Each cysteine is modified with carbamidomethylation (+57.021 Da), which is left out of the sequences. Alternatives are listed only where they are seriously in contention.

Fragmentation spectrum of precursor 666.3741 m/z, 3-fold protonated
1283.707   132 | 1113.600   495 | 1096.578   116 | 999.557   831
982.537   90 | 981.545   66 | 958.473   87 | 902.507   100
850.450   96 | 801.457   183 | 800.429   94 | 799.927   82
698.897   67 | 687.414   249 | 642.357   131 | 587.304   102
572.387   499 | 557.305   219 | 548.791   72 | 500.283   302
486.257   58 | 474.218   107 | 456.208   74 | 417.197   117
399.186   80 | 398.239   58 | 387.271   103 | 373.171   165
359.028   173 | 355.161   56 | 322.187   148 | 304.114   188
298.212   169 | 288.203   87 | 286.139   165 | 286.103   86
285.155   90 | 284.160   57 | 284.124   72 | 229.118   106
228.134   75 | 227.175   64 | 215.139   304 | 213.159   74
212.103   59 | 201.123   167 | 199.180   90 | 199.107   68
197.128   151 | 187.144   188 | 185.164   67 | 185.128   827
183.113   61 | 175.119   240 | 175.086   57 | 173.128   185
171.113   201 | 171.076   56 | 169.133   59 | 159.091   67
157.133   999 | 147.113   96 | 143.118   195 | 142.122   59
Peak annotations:
143.12: LG-CO internal
157.13: a2
171.11: LG internal
175.12: y1
185.13: b2
185.16: VI-CO internal
187.14: LT-CO internal
197.13: LT-H2O internal
199.11: PT internal
199.18: IL-CO internal
201.12: DL-CO internal
212.10: NP internal
213.16: VI internal
215.14: LT internal
227.18: IL internal
228.13: IN internal
229.12: DL internal
285.16: GIN internal
286.10: TSD-H2O internal
286.14: DLG internal
288.20: y2
298.21: b3
304.11: TSD internal
373.17: SDLG internal
387.27: y3
398.24: LGIN internal
417.20: LTSD internal
500.28: y9^2+
548.79: y10-NH3^2+
557.31: y10^2+
572.39: y5
642.36: y12^2+
687.41: y6
698.90: y13^2+
799.93: y15^2+
800.43: y15^2+ iso1
801.46: y7
850.45: y16^2+
902.51: y8
981.55: y9-H2O
982.54: y9-NH3
999.56: y9
1096.58: y10-NH3
1113.60: y10
1283.71: y12
Likeliest peptide: AILTSDLGINPTNDGKVIR
Confidence: firm, 99%
Elemental formula: C86H149N25O29
Precursor error: +2.6 ppm
Matched intensity: 84%
Organism: Roseburia intestinalis
Precursor neutral mass: 1996.100 Da
Stretches of unproven order: A1-I2, S5-D6, G8-I9, G15-K16

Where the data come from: Sample species: Roseburia intestinalis L1-82. Sample conditions: strain: L1-82; genome: PRJNA30005; medium: YCFA with 0.5% glucose; time: mid-exponential phase. Proteins were proteolysed with trypsin. Tandem mass spectra were obtained on Q Exactive by means of HCD fragmentation.